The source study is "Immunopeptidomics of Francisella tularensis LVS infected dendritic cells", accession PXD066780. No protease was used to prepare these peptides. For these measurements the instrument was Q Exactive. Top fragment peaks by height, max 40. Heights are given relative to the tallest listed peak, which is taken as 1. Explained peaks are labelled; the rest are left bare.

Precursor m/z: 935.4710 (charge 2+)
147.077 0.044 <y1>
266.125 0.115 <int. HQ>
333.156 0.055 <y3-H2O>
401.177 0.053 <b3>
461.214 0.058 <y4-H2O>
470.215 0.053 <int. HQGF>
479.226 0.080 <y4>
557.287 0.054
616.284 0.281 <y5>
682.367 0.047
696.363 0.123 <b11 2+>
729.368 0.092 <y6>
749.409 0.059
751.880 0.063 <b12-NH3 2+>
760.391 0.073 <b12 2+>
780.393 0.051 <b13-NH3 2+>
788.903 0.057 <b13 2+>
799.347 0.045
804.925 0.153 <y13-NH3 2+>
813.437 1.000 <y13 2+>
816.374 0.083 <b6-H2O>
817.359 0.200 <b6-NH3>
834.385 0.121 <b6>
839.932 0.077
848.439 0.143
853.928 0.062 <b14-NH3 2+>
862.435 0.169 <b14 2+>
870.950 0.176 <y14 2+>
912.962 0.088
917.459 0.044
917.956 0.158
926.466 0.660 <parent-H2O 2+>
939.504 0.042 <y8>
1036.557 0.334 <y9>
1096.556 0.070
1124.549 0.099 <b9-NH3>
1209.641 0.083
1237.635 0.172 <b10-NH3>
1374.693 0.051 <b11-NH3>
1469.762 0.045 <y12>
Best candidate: EDRRYNPPIIHQGFQ (99%)
PTMs: none
Chemical formula: C83H124N26O24
Calculated monoisotopic mass: 1868.9282 Da
Precursor error: -0.4 ppm
Cleavages seen: 11 of 14
Protein's organism: Mus musculus